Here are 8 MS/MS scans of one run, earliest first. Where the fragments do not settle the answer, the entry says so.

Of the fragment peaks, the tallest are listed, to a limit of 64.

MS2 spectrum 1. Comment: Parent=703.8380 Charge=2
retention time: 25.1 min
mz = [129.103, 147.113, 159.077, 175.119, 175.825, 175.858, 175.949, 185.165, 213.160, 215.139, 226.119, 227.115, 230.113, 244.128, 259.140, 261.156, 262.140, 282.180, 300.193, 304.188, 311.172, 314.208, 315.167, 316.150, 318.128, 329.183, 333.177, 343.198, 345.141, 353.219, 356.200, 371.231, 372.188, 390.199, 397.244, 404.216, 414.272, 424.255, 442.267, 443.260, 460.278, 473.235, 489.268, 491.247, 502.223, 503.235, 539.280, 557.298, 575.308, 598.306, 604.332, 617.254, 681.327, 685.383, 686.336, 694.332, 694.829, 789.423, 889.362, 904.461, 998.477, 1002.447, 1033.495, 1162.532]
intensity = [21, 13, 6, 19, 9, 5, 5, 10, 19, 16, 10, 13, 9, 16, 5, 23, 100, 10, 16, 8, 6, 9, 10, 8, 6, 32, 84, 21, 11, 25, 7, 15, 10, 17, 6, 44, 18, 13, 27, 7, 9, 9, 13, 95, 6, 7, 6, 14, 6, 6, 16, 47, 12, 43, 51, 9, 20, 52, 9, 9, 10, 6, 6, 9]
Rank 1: SREEDGTNIQTR via the M+1 peak
How sure: 0.99
Modified residues: none
Order not shown by the fragments: S1-R2, G6-N8, Q10-T11
Peak identities: 175.119 y1, 227.115 b2-NH3, 259.140 y2-NH3, 502.223 b4, 617.254 b5, 694.332 precursor-H2O^2+, 694.829 precursor-NH3^2+, 789.423 y7, 889.362 b8, 904.461 y8, 1002.447 b9, 1033.495 y9, 1162.532 y10

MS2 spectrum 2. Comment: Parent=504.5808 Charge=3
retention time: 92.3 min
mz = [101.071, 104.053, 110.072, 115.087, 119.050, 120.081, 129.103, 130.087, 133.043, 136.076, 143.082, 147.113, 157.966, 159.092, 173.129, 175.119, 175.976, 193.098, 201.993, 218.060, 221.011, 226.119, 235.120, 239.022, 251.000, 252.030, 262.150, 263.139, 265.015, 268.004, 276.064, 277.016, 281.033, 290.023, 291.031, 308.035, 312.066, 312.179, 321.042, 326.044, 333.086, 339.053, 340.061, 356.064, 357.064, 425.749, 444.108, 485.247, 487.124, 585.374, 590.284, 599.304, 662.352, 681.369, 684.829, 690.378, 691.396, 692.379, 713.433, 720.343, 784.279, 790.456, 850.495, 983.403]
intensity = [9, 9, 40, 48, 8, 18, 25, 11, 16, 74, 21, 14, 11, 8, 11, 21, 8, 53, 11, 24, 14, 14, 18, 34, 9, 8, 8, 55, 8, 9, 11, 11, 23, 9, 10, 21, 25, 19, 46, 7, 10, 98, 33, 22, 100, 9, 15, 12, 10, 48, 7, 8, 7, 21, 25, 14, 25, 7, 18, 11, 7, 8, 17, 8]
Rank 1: AAGDC[Carbamidomethyl]WHQPSLLR via the M+1 peak
How sure: 0.99
Modified residues: carbamidomethylation on C5
Order not shown by the fragments: G3-W6, P9-L12
Peak identities: 101.071 Q immonium, 110.072 H immonium, 115.087 a2, 133.043 C(cam) immonium, 143.082 b2, 159.092 W immonium, 175.119 y1, 333.086 int. GDC[Carbamidomethyl], 425.749 y7^2+, 585.374 y5, 684.829 y11^2+, 713.433 y6, 720.343 y12^2+, 850.495 y7

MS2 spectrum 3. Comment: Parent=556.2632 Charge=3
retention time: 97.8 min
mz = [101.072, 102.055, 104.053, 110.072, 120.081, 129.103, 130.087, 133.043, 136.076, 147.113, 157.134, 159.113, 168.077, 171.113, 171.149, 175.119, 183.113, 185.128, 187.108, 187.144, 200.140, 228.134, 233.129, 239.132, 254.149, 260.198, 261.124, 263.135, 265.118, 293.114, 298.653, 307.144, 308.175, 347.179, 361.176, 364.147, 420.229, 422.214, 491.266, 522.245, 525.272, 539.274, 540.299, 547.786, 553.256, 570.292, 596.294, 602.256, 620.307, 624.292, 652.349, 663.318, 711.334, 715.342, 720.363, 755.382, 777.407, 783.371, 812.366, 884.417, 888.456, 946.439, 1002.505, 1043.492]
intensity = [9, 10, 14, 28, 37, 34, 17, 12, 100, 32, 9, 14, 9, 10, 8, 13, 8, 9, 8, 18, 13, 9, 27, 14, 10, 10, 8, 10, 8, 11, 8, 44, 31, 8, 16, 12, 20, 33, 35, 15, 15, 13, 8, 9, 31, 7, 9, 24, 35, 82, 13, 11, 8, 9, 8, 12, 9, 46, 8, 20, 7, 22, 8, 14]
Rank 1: [Carbamidomethyl]-LHNMAPYYEALC[Carbamidomethyl]K
How sure: 0.45
Lower-ranked matches: LH[Carbamidomethyl]NMAPYYEALC[Carbamidomethyl]K (prob. 0.40)
Peak identities (first sequence): 102.055 E immonium, 104.053 M immonium, 110.072 H immonium, 129.103 y1-H2O, 130.087 y1-NH3, 133.043 C(cam) immonium, 136.076 Y immonium, 147.113 y1, 157.134 int. AL-CO, 171.113 b1, 185.128 int. AL, 233.129 int. PY-CO, 261.124 int. PY, 265.118 int. YE-CO, 293.114 int. YE, 307.144 y2, 308.175 b2, 361.176 b6^2+, 420.229 y3, 422.214 b3, 491.266 y4, 522.245 y8^2+, 553.256 b4, 596.294 a5, 620.307 y5, 624.292 b5, 783.371 y6, 884.417 b7, 946.439 y7, 1043.492 y8

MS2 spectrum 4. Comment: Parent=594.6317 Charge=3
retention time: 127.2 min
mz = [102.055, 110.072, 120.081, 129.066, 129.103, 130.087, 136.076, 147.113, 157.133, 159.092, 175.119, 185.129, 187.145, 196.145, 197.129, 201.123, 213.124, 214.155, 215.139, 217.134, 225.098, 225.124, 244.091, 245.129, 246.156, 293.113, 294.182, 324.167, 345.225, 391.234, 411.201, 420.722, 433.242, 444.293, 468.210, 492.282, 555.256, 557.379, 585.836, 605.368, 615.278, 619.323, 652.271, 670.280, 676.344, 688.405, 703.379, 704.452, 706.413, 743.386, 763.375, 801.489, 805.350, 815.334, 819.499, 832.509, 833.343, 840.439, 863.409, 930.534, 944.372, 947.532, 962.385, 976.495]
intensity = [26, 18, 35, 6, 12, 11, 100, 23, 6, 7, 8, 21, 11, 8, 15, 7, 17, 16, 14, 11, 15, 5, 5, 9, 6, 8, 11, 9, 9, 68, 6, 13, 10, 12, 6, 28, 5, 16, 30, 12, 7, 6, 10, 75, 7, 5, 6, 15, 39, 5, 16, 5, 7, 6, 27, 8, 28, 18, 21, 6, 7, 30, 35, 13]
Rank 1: HSVSSGDYELTLTPFK via the M+1 peak
How sure: 0.99
Modified residues: none
Order not shown by the fragments: H1-S2, S5-G6
Peak identities: 102.055 E immonium, 110.072 H immonium, 120.081 F immonium, 129.103 y1-H2O, 130.087 y1-NH3, 136.076 Y immonium, 147.113 y1, 187.145 int. LT-CO, 197.129 int. LT-H2O, 215.139 int. LT, 217.134 int. PF-CO, 225.098 b2, 245.129 int. PF, 293.113 int. YE, 294.182 y2, 324.167 b3, 391.234 y3, 411.201 b4, 492.282 y4, 555.256 b6, 605.368 y5, 652.271 b7-H2O, 670.280 b7, 688.405 y6-H2O, 706.413 y6, 801.489 y7-H2O, 805.350 a8, 815.334 b8-H2O, 819.499 y7, 833.343 b8, 930.534 y8-H2O, 944.372 b9-H2O, 962.385 b9

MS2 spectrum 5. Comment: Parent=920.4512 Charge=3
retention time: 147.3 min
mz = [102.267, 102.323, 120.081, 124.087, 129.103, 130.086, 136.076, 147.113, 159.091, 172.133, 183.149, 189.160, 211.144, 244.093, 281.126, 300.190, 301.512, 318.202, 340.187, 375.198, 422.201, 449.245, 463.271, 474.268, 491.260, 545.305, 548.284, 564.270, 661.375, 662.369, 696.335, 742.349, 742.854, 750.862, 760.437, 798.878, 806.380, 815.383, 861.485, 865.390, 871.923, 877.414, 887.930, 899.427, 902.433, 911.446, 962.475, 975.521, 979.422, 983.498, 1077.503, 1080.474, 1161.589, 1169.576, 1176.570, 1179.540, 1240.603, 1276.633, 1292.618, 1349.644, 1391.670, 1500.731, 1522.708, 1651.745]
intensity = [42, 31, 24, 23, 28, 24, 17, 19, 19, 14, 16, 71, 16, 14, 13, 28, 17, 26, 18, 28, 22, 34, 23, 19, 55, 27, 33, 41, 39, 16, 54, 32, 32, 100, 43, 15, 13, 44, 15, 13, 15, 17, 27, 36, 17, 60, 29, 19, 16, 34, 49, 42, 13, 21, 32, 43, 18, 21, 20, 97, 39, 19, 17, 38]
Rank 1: FTAEQLHGVWAQDVVDGTC[Carbamidomethyl]VAVNNK via the M+1 peak
How sure: 0.90
Modified residues: carbamidomethylation on C19
Order not shown by the fragments: F1-V9, Q12-D13, G17-V20
Peak identities: 120.081 F immonium, 129.103 y1-H2O, 130.086 y1-NH3, 147.113 y1, 159.091 W immonium, 375.198 y3, 474.268 y4, 545.305 y5, 742.349 b13^2+, 742.854 b13^2+ iso1, 750.862 y14-H2O^2+, 962.475 y9, 983.498 b9, 1077.503 y10, 1169.576 b10, 1176.570 y11, 1240.603 b11

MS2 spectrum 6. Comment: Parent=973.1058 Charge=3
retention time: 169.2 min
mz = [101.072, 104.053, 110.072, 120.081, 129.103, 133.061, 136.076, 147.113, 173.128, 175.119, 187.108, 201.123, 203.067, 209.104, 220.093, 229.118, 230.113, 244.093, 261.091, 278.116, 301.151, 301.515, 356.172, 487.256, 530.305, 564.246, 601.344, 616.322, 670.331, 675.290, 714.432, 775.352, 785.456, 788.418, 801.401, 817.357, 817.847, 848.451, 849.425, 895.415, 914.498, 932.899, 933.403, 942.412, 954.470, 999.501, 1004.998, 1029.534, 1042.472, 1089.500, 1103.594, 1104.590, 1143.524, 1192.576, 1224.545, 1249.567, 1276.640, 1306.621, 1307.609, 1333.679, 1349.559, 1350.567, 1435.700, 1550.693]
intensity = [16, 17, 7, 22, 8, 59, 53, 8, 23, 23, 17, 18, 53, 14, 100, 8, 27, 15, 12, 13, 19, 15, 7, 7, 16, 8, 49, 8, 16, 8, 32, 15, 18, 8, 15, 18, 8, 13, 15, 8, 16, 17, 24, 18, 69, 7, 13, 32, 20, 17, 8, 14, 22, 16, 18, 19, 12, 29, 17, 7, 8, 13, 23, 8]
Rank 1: AHFFLGQC[Carbamidomethyl]QMEMENYDEAIANLQR via the M+2 peak
How sure: 0.98
Modified residues: carbamidomethylation on C8
Order not shown by the fragments: A1-H2, F4-L5, G6-Q7, C8-Q9, M10-E11, N21-Q23
Peak identities: 101.072 Q immonium, 104.053 M immonium, 110.072 H immonium, 120.081 F immonium, 136.076 Y immonium, 175.119 y1, 209.104 b2, 356.172 b3, 530.305 y4, 601.344 y5, 616.322 b5, 675.290 b11^2+, 714.432 y6, 775.352 y13-NH3^2+, 785.456 y7, 801.401 b7, 914.498 y8, 1029.534 y9, 1089.500 b9, 1192.576 y10, 1306.621 y11, 1349.559 b11, 1350.567 b11 iso1, 1435.700 y12

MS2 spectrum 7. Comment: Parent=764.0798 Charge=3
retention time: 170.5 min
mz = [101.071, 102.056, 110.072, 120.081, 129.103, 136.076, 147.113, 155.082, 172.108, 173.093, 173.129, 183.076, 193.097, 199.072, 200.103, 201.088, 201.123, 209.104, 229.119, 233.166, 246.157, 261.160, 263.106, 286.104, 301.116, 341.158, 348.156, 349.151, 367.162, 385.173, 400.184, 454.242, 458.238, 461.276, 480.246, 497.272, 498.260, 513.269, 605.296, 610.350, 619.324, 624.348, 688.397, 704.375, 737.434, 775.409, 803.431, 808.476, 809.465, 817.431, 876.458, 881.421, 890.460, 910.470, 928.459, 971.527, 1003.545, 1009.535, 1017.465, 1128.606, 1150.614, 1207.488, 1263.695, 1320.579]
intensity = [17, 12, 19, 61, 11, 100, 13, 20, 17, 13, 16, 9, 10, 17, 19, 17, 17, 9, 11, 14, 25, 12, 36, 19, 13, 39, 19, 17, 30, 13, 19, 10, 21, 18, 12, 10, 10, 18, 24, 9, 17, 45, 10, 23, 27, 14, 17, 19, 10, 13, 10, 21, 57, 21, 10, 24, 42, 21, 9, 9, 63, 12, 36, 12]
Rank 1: QATTIIADNVIFLSDNIK[Carbamidomethyl]EK
How sure: 0.65
Lower-ranked matches: QATTIIADNVIFLSDNIKE[Carbamidomethyl]K (prob. 0.05)
Peak identities (first sequence): 101.071 a1, 102.056 E immonium, 120.081 F immonium, 129.103 y1-H2O, 147.113 y1, 172.108 a2, 183.076 b2-NH3, 200.103 b2, 301.116 int. ADN, 385.173 b4-NH3, 400.184 int. ADNV, 461.276 y3, 497.272 b5-H2O, 498.260 b5-NH3, 610.350 b6-H2O, 688.397 y5, 803.431 y6, 890.460 y7, 910.470 b9-H2O, 1003.545 y8, 1009.535 b10-H2O, 1150.614 y9, 1263.695 y10

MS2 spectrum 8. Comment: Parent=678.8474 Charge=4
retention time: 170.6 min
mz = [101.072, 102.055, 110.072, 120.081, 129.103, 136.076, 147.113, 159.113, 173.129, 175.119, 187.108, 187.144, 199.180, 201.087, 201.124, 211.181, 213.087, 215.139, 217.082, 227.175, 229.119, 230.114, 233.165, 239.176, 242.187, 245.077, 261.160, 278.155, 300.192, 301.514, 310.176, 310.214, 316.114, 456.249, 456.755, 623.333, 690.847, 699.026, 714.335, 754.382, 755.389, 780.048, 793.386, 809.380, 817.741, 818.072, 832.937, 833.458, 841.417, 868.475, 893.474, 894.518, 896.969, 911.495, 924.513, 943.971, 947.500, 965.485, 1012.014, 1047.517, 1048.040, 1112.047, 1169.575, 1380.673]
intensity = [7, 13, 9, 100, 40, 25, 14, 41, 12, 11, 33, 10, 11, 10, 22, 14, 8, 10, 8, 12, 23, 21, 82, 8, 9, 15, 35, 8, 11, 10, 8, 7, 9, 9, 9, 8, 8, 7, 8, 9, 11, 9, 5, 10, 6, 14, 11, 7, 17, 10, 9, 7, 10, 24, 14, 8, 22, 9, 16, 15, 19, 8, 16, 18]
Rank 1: LFLDEAETQEITKDISMKNLNMK via the M+1 peak
How sure: 0.90
Modified residues: none
Order not shown by the fragments: L1-F2, E5-A6, E10-I15, S16-N21
Peak identities: 101.072 Q immonium, 102.055 E immonium, 120.081 F immonium, 129.103 y1-H2O, 147.113 y1, 233.165 a2, 261.160 b2, 278.155 y2, 316.114 int. DEA, 780.048 y20^3+, 817.741 y21^3+, 818.072 y21^3+ iso1, 832.937 y14^2+, 896.969 y15^2+, 947.500 y16^2+, 965.485 y8, 1012.014 y17^2+, 1047.517 b9, 1112.047 y19^2+, 1169.575 y20^2+

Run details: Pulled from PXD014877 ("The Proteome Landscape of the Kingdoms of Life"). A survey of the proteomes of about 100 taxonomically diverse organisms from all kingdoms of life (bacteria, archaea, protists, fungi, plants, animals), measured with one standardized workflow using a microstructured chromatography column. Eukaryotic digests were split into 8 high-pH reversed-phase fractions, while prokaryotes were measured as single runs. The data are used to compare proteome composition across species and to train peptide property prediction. Recorded for this sample: organism: Gallus gallus; fraction: high-pH fraction 7. The enzyme used for digestion was trypsin. Which instrument and fragmentation? Q Exactive and HCD.